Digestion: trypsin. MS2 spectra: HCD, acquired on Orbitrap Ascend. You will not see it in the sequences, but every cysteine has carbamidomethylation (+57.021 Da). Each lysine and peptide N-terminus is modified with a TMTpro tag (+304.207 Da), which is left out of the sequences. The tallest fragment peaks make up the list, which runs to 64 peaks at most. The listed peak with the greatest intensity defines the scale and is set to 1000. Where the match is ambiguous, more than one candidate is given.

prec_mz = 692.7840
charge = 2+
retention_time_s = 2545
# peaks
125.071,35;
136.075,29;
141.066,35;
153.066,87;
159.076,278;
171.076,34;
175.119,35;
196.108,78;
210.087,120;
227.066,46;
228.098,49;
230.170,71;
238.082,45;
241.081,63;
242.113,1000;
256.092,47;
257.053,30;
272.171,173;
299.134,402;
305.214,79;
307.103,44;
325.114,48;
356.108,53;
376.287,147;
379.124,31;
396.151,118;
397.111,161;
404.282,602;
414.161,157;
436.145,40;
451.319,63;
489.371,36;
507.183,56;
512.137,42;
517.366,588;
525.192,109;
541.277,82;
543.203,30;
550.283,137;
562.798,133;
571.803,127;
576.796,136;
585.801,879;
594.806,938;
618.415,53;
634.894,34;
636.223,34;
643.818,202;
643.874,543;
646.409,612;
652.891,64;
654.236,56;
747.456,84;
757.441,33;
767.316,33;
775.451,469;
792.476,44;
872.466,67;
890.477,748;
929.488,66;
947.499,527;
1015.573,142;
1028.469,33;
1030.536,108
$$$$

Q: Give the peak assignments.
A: 257.05 [y2 +S[+79.9663]A] | 404.28 [b1 +V] | 517.37 [b2 +I] | 646.41 [b3 +E] | 775.45 [b4 +E] | 890.48 [b5 +D] | 947.50 [b6 +G] | 159.08 [y2-H3PO4] | 397.11 [y4-H3PO4] | 512.14 [y5-H3PO4] | 757.44 [b4-H2O] | 872.47 [b5-H2O] | 929.49 [b6-H2O] | 1030.54 [b7-H3PO4] | 376.29 [a1] | 489.37 [a2] | 618.42 [a3] | 747.46 [a4] | 305.21 [cleaved tag]

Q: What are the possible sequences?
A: VIEEDGT[+79.9663]S[+79.9663]A (confidence 99%)

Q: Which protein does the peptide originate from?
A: Frizzled-3 (FZD3, Q9NPG1), residues 658 to 666.